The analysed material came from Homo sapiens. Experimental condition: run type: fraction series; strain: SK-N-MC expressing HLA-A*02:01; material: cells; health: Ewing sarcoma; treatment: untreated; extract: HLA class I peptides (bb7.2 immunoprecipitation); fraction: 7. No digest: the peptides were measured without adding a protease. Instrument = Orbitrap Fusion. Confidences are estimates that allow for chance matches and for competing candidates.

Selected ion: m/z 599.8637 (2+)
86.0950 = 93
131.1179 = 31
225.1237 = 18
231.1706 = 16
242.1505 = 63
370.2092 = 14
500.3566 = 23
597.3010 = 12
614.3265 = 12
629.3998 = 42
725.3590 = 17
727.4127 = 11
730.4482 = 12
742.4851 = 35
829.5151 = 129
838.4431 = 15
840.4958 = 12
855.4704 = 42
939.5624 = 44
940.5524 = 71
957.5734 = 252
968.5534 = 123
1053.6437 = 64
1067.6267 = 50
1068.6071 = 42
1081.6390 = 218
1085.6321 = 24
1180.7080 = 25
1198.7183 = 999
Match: IQQSIERLLV
Assignment confidence: 0.99
Calculated monoisotopic mass: 1197.7081 Da
Precursor mass error: +3.9 ppm
Explained intensity: 95%
Cleavages seen: 9 of 9
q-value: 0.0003
Protein match: NHP2-like protein 1 (SNU13, P55769)
Protein positions: 119-128
Protein's organism: Homo sapiens
Neutral mass: 1197.713 Da
Peak annotations: imm. L/I at 86.0950, b2-NH3+ at 225.1237, y2+ at 231.1706, b2+ at 242.1505, b3+ at 370.2092, y4+ at 500.3566, y5+ at 629.3998, y6+ at 742.4851, y7+ at 829.5151, b7-NH3+ at 838.4431, b7+ at 855.4704, y8-H2O+ at 939.5624, y8-NH3+ at 940.5524, y8+ at 957.5734, b8+ at 968.5534, a9+ at 1053.6437, y9-H2O+ at 1067.6267, y9-NH3+ at 1068.6071, b9+ at 1081.6390, y9+ at 1085.6321, parent+ at 1198.7183